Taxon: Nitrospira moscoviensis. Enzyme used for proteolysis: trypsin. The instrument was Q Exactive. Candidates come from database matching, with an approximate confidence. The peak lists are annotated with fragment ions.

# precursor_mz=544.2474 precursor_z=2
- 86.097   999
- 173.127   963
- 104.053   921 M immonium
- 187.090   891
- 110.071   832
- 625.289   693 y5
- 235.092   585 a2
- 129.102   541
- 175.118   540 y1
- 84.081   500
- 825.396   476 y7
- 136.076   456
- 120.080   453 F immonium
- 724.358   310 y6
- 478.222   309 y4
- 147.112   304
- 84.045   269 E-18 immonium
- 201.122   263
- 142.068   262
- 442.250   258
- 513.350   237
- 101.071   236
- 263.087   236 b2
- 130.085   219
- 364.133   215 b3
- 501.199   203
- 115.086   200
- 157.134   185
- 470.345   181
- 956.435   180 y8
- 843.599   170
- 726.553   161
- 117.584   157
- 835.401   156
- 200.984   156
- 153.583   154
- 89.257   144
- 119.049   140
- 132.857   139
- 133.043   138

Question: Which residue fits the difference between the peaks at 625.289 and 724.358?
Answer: Spacing 99.069 -> valine (V), residue mass 99.068.

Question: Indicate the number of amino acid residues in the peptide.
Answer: 9 amino acid residues.

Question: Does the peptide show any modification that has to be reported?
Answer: None.

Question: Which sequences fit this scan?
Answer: MMTVFSSER
Reliability: secure, 99%

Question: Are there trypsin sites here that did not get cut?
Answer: Zero missed sites.

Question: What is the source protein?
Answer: Response regulatory domain-containing protein (NITMOv2_4041, A0A0K2GHK2), residues 30 to 38.

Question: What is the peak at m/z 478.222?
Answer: It is y4 at m/z 478.222: the last 4 residues (SSER), charge 1+.

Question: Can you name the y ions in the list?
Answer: y1, y4, y5, y6, y7 and y8.